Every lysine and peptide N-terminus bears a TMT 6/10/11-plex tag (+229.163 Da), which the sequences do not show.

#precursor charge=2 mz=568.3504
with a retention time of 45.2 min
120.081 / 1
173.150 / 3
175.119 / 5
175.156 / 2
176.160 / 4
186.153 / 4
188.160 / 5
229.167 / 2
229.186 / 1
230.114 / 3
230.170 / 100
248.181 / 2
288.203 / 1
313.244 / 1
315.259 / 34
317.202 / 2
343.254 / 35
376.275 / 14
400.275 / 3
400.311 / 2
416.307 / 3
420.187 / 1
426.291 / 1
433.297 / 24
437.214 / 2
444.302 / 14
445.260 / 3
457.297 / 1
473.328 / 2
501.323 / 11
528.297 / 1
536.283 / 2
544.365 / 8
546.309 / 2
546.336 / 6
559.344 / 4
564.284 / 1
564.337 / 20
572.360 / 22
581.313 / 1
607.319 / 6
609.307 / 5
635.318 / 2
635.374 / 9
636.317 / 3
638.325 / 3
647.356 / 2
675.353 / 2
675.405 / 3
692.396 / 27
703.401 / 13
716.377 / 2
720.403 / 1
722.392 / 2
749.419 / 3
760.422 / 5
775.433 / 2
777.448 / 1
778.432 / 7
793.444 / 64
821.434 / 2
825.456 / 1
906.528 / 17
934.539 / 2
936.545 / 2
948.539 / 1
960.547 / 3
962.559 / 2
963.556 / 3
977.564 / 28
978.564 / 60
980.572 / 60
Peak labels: y(1) 376.28, y(2) 433.30, y(3) 564.34, y(4) 635.37, y(5) 692.40, y(6) 793.44, b(1) 343.25, b(2) 444.30, b(3) 501.32, b(4) 572.36, b(5) 703.40, b(6) 760.42, y(6)-18 775.43, b(2)-18 426.29, a(1) 315.26, a(2) 416.31, a(3) 473.33, a(4) 544.37, a(5) 675.41, prec-18(2+) 559.34, int. TGA 230.11, whole tag 230.17
Sequence: ITGAMGK 99%
Modifications: only the fixed ones
Calculated mass: 1134.6837 Da
Error: +2.3 ppm
Explained intensity: 60%
Bond coverage: 6 of 6
Neutral mass: 1134.686 Da
Stretches of unproven order: none

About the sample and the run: Biological source: Drosophila melanogaster. Recorded for this sample: run type: fraction series; strain: w1118; material: thorax (skeletal muscle), male; mixed conditions: age 1 week and 8 weeks; fraction: 7. The proteins were cleaved with trypsin. Fragmentation was carried out by HCD, with Orbitrap Fusion as the instrument.